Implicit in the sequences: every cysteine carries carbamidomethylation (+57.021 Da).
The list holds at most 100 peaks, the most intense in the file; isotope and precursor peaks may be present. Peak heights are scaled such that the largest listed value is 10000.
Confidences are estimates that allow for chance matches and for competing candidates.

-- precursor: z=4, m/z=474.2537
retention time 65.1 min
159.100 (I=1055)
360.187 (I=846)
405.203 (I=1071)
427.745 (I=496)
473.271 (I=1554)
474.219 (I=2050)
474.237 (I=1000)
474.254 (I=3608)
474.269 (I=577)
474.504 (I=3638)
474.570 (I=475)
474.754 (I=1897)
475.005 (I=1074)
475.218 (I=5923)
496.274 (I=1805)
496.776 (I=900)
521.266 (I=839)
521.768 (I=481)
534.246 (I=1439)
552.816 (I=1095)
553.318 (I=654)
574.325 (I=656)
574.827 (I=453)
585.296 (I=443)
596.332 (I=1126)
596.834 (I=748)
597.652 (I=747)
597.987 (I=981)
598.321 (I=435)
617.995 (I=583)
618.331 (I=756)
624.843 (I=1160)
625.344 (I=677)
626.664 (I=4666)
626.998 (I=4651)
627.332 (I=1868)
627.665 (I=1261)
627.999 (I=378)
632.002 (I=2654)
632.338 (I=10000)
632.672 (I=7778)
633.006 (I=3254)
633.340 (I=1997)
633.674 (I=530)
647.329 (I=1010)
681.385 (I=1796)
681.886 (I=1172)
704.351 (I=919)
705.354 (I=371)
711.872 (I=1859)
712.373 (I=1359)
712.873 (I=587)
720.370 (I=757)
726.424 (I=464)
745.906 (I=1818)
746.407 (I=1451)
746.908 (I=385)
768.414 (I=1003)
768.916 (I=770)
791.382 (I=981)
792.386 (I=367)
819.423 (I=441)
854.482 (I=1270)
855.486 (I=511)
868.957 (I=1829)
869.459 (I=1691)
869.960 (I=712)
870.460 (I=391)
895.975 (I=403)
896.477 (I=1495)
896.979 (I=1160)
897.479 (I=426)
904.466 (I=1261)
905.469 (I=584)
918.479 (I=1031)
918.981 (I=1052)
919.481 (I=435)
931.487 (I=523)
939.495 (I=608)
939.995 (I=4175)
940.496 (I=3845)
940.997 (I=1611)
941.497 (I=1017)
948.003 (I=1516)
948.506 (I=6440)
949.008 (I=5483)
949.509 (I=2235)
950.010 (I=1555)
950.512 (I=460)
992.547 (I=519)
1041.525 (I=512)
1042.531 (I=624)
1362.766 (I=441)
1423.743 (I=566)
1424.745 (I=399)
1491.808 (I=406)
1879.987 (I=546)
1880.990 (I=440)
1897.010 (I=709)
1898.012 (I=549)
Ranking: {"STPGLRPQHLSGLEM[Oxidation]VR": "near certain, 99%"}
Modifications: oxidation on M15
Chemical formula: C80H136N26O25S
Theoretical neutral mass: 1892.9891 Da
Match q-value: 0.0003
Protein's organism: Mus musculus
Observed mass: 1892.986 Da
Fragment ions: precursor++++ isotope = 474.504, precursor++++ = 474.254, precursor+++ = 632.002, precursor++++ 2nd isotope = 474.754, z12++ = 711.872, c16++ = 868.957, c14++ = 745.906, c9++ = 496.274, c13++ = 681.385, c16++ isotope = 869.459, c14++ isotope = 746.407, z4 = 534.246, z12++ isotope = 712.373, c8 = 854.482, z8 = 904.466, c13++ isotope = 681.886, c11++ = 596.332, c10++ = 552.816, precursor++++ 3rd isotope = 475.005, z3 = 405.203, z1 = 159.100, z5 = 647.329, z13++ = 768.414, z7 = 791.382, z16+++ isotope = 597.987, z6 = 704.351, c9++ isotope = 496.776, c4 = 360.187, z9++ = 521.266, z13++ isotope = 768.916, y6 = 720.370, c11++ isotope = 596.834, z16+++ = 597.652, c16++ 2nd isotope = 869.960, c10++ isotope = 553.318, z9+H = 1042.531, z12++ 2nd isotope = 712.873, z8+H = 905.469, z12+H = 1423.743, z9 = 1041.525, c8 isotope = 855.486, c8++ = 427.745, z9++ isotope = 521.768, c7 = 726.424, z10++ = 585.296, c15++ = 819.423, z16+++ 2nd isotope = 598.321, z16++ = 895.975, z12+H isotope = 1424.745, c16++ 3rd isotope = 870.460, c14++ 2nd isotope = 746.908, z6+H = 705.354, z7+H = 792.386

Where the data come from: Organism of origin: Mus musculus. Recorded for this sample: material: hippocampal synaptosomes; treatment: DSSO cross-linking. The enzyme used for digestion was trypsin. Instrument used: LTQ Orbitrap. Fragmentation used: ETD.